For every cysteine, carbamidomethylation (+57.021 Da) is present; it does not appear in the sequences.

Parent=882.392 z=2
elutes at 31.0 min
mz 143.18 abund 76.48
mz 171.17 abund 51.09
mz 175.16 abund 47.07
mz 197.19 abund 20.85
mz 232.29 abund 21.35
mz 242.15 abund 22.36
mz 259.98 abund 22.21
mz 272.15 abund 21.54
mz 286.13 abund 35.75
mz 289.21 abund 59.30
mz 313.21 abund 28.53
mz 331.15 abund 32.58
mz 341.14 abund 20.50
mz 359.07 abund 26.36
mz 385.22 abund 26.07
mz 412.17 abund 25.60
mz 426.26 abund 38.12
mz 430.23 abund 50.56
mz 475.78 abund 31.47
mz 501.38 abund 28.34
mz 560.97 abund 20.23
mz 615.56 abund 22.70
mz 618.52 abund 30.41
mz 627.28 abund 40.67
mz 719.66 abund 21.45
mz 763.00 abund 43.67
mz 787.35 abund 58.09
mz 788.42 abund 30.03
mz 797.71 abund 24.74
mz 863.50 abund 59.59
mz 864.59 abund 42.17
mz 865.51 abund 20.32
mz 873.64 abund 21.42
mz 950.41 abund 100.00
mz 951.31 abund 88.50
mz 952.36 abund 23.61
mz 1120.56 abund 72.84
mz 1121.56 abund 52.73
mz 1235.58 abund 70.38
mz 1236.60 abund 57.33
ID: AVDSGVDGIYCSNHGGR
Confidence in the match: 99%
Modifications: only the fixed ones; Formula: C71H110N24O27S; Calculated monoisotopic mass: 1762.7693 Da; Explained intensity: 67%; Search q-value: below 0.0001; Taxon: Mycolicibacterium smegmatis; Precursor neutral mass: 1762.769 Da; Residues the ladder does not order: A1-V2, S4-G5, G8-I9, S12-N13
Peaks accounted for:
mz 143.18 abund 76.48 a2
mz 171.17 abund 51.09 b2
mz 175.16 abund 47.07 y1
mz 197.19 abund 20.85 unknown
mz 232.29 abund 21.35 y2
mz 242.15 abund 22.36 unknown
mz 259.98 abund 22.21 unknown
mz 272.15 abund 21.54 y3-NH3
mz 286.13 abund 35.75 b3
mz 289.21 abund 59.30 y3
mz 313.21 abund 28.53 unknown
mz 331.15 abund 32.58 unknown
mz 341.14 abund 20.50 unknown
mz 359.07 abund 26.36 unknown
mz 385.22 abund 26.07 unknown
mz 412.17 abund 25.60 b5-H2O
mz 426.26 abund 38.12 y4
mz 430.23 abund 50.56 b5
mz 475.78 abund 31.47 y8++
mz 501.38 abund 28.34 a6
mz 560.97 abund 20.23 y10++
mz 615.56 abund 22.70 unknown
mz 618.52 abund 30.41 y11++
mz 627.28 abund 40.67 y6
mz 719.66 abund 21.45 unknown
mz 763.00 abund 43.67 unknown
mz 787.35 abund 58.09 y7
mz 788.42 abund 30.03 y7 M+1
mz 797.71 abund 24.74 y15++
mz 863.50 abund 59.59 unknown
mz 864.59 abund 42.17 unknown
mz 865.51 abund 20.32 unknown
mz 873.64 abund 21.42 p-H2O++
mz 950.41 abund 100.00 y8
mz 951.31 abund 88.50 unknown
mz 952.36 abund 23.61 unknown
mz 1120.56 abund 72.84 y10
mz 1121.56 abund 52.73 y10 M+1
mz 1235.58 abund 70.38 y11
mz 1236.60 abund 57.33 y11 M+1

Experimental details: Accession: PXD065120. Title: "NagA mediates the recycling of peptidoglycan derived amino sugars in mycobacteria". This sample is of Mycolicibacterium smegmatis origin. Sample conditions: material: whole cells; medium: Middlebrook 7H9; time: mid-exponential phase (OD600 0.8); genotype: wild type. Proteolysis was carried out with trypsin. Note that the instrument was Orbitrap Fusion. The fragment scans are low resolution (about ±0.5 m/z).